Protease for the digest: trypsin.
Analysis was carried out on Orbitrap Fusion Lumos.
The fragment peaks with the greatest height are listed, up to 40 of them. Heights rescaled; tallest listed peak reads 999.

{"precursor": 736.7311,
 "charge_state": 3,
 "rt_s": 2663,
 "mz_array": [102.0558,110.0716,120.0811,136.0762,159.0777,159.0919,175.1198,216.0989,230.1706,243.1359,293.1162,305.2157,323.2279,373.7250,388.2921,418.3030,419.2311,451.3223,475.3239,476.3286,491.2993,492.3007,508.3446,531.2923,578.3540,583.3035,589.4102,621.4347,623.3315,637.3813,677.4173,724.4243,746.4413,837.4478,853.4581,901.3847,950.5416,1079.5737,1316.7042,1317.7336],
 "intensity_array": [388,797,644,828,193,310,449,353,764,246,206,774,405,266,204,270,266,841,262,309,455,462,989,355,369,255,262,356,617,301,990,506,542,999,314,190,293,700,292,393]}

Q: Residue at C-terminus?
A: K, that is, lysine.

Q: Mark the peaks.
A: 451.3223 = y1+; 508.3446 = y2+; 637.3813 = y3+; 724.4243 = y4+; 853.4581 = y5+; 578.3540 = b3+; 677.4173 = b4+; 837.4478 = b5+; 950.5416 = b6+; 1079.5737 = b7+; 102.0558 = imm. E; 136.0762 = imm. Y; 305.2157 = intact tag

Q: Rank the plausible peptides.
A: [TMTpro]-VSSVC[Carbamidomethyl]LELYESEGK[TMTpro]
Certainty: 99%

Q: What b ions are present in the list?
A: b3, b4, b5, b6 and b7.

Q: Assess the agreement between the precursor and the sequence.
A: Compared with the calculated m/z (736.7286), the error amounts to +3.3 ppm.